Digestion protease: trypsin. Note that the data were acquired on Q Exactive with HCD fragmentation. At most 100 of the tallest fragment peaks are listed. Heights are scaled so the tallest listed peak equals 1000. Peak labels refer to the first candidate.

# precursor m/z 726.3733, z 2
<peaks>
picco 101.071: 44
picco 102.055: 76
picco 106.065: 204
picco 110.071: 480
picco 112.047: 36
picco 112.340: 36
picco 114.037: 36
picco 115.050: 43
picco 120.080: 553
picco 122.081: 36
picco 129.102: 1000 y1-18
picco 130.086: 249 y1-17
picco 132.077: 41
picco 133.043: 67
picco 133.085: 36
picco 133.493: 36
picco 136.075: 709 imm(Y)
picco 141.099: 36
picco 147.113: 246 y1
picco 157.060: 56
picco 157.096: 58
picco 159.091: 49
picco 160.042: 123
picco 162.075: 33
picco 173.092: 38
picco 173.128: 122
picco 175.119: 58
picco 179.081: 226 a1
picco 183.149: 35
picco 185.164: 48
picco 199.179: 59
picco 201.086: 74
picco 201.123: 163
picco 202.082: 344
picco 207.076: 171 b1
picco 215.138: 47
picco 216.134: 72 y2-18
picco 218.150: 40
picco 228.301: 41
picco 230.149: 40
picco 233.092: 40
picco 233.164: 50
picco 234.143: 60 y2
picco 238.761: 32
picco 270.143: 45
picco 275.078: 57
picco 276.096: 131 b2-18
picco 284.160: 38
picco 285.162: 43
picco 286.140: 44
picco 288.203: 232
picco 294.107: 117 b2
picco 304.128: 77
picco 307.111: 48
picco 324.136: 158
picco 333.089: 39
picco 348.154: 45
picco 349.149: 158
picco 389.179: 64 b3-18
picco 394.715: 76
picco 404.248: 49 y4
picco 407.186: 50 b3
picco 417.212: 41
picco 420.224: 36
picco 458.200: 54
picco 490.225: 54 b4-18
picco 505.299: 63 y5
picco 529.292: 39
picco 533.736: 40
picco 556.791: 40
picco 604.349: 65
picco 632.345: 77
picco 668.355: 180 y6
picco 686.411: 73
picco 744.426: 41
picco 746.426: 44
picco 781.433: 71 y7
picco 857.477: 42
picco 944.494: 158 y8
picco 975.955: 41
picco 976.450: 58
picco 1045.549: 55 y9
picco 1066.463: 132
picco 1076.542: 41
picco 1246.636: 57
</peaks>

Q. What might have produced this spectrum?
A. [Carbamyl]-YSLTYIYTGLSK, 90%

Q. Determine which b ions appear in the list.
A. b1, b2 and b3.

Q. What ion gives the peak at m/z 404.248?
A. It is y4 at m/z 404.248: the last 4 residues (GLSK), charge 1+.